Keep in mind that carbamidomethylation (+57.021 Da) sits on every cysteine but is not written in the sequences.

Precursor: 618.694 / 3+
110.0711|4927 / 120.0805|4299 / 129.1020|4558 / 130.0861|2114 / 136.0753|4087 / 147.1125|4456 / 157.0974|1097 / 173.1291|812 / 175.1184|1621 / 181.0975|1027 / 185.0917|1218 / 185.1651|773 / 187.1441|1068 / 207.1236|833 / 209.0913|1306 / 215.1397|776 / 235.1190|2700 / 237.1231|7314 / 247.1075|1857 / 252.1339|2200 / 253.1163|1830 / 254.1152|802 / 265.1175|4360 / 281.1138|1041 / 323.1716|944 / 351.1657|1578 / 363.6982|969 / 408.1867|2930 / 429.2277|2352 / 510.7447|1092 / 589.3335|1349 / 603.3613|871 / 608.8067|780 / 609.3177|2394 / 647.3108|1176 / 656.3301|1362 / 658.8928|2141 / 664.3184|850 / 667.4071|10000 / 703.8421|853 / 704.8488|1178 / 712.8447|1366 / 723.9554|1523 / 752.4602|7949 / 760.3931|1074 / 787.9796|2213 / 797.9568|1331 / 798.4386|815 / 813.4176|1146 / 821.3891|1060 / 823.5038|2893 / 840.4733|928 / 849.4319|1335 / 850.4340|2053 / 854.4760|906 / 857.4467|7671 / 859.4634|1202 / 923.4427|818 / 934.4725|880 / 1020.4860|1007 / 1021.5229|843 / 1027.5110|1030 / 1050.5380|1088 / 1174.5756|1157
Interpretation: [-17.0265]-QPAAGLPGRPVSRVPQLK (prob. 90%)
Modifications: cyclisation to pyroglutamate on the N-terminus | Monoisotopic mass: 1853.0636 Da | Share of listed intensity explained: 38% | Backbone bonds with an ion: 7 of 17 | Source protein: Microtubule-associated protein tau (Mapt, P10637) | Protein positions: 333-350
Matched peaks:
129.10,y1-18
130.09,y1-17
147.11,y1
181.10,a2
209.09,b2
252.13,a3
323.17,a4
351.17,b4
408.19,b5
658.89,y12-17^2+
667.41,y12^2+
723.96,y13^2+
752.46,y14^2+
787.98,y15^2+
797.96,b16^2+
823.50,y16^2+
854.48,b17^2+

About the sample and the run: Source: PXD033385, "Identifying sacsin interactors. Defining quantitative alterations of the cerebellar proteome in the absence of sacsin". The study covers Homo sapiens and Mus musculus. Experimental condition: strain: C57BL/6; material: cerebellum; genotype: Sacs knockout; extract: whole tissue lysate (8 M urea); method: Orbitrap Exploris 480. Digestion was done with trypsin. Fragmentation type: HCD.